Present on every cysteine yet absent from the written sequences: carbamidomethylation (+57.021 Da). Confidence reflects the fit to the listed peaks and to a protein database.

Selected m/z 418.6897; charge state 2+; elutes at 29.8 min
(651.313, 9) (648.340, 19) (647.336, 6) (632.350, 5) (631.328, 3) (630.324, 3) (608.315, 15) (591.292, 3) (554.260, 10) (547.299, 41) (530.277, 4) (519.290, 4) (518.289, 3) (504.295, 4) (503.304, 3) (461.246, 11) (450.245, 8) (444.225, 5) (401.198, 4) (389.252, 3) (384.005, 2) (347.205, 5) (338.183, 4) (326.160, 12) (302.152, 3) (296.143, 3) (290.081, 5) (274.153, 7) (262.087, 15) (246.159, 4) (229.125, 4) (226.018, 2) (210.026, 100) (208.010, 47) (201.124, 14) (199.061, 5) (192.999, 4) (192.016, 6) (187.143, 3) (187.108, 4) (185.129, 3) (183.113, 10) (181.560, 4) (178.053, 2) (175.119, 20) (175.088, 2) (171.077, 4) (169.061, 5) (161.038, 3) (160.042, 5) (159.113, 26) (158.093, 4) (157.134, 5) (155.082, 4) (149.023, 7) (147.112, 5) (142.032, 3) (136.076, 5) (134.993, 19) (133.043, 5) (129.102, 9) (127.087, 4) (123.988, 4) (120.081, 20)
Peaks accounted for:
* 175.12 = y(1) +R
* 246.16 = y(2) +A
* 450.25 = y(4) +GF
* 547.30 = y(5) +P
* 274.15 = y(5)^2+
* 290.08 = b(2) +CE
* 158.09 = y(1)-17
* 530.28 = y(5)-17
* 133.04 = a(1)
* 262.09 = a(2)
* 302.15 = internal PGF
* 120.08 = imm(F)
Proposed peptide: CEPGFAR
Conf.: fairly high
Modifications: only the fixed ones | Calculated monoisotopic mass: 835.3647 Da | Explained intensity: 23% | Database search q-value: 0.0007 | Protein match: Trem-like transcript 2 protein (TREML2, Q5T2D2) | Taxon: Homo sapiens | Observed mass: 835.365 Da | Stretches of unproven order: C1-E2, G4-F5

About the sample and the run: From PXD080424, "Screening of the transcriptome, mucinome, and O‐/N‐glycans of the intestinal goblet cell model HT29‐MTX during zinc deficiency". Sample origin: Homo sapiens. The sample was digested using trypsin. For these measurements the instrument was Orbitrap Eclipse and fragmentation was done by HCD.